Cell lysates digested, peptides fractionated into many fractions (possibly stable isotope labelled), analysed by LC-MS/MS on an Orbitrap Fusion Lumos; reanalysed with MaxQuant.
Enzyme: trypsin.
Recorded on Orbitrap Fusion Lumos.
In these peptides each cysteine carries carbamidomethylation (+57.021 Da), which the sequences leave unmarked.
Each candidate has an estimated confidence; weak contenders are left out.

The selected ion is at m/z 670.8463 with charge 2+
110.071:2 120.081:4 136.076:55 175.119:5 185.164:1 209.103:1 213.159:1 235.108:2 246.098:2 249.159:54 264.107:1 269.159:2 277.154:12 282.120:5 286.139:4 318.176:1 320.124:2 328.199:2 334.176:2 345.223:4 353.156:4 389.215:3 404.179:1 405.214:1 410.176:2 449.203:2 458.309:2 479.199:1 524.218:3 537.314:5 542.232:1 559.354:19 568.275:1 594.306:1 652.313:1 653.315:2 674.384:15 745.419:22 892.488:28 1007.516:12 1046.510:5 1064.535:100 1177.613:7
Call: YLGDFADTLGLR, 0.99
PTMs: none | Elemental formula: C61H93N15O19 | Theoretical neutral mass: 1339.6772 Da | Mass error: +0.6 ppm | Order taken from the database: G10-L11
Peak annotations: 120.081 [imm. F], 136.076 [imm. Y], 175.119 [y(1)], 249.159 [a(2)], 277.154 [b(2)], 286.139 [int. LGD], 320.124 [int. GDF], 328.199 [y(3)-NH3], 334.176 [b(3)], 345.223 [y(3)], 449.203 [b(4)], 458.309 [y(4)], 559.354 [y(5)], 674.384 [y(6)], 745.419 [y(7)], 892.488 [y(8)], 1007.516 [y(9)], 1064.535 [y(10)], 1177.613 [y(11)]